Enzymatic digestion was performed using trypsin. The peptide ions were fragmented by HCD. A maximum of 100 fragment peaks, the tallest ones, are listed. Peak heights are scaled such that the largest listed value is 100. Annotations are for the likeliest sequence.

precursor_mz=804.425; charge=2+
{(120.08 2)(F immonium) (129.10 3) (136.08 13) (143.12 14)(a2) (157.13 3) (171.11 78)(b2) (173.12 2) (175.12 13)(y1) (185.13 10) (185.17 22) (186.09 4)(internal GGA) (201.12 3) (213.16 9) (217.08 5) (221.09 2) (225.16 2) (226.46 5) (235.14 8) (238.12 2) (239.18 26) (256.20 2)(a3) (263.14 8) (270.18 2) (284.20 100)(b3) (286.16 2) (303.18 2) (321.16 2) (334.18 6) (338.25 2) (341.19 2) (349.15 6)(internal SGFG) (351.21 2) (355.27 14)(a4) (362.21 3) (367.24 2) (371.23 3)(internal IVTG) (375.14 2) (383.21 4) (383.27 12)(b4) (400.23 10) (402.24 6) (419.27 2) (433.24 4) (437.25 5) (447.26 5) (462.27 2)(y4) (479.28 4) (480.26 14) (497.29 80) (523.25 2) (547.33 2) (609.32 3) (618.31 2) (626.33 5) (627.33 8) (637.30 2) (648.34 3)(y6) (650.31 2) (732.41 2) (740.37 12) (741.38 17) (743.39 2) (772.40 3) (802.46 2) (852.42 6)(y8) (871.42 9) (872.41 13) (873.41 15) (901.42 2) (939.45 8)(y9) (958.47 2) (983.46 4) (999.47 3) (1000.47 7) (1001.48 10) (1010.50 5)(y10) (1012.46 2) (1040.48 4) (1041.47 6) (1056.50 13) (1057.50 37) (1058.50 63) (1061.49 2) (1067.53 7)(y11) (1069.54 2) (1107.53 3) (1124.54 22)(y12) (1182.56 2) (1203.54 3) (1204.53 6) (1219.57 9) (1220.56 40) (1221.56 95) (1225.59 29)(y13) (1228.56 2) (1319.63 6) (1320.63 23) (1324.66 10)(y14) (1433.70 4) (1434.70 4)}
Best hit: VAIVTGGASGFGESTVR - almost certain
Modifications: none
Chemical formula: C69H114N20O24
Monoisotopic mass: 1606.8315 Da
Cleavages seen: 11 of 16
Measured neutral mass: 1606.835 Da
Residues the ladder does not order: V1-A2, G10-F11, G12-E13, S14-V16